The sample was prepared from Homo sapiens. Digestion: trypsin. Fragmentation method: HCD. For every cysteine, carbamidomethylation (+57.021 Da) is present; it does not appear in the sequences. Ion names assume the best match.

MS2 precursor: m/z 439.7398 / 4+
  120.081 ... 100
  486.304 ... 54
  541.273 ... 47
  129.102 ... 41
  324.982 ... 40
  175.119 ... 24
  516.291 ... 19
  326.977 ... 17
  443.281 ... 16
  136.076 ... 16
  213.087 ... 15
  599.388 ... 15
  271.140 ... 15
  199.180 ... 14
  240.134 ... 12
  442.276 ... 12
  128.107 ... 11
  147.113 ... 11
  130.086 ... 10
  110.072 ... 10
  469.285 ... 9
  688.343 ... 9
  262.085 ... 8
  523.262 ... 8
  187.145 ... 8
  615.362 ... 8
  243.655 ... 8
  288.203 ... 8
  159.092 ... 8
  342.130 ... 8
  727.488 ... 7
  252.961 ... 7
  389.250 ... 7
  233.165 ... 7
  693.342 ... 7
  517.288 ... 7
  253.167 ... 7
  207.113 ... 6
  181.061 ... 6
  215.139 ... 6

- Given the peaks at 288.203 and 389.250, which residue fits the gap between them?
  The step is 101.047; threonine (T) has residue mass 101.048 and matches it.

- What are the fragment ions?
  120.081 [immonium F], 128.107 [a1], 175.119 [y1], 187.145 [internal TL-CO], 213.087 [internal PD], 215.139 [internal TL], 243.655 [y4^2], 271.140 [b4^2], 288.203 [y2], 342.130 [internal PDE], 389.250 [y3], 469.285 [y4-NH3], 486.304 [y4], 523.262 [b4-H2O], 541.273 [b4], 599.388 [y5], 688.343 [b5], 727.488 [y6]

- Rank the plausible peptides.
  * [Acetyl]-LRNDFPDEKIPTLR	confident

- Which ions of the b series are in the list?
  b4 and b5.

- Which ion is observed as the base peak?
  Ion immonium F is the peak at m/z 120.081: the immonium ion of phenylalanine.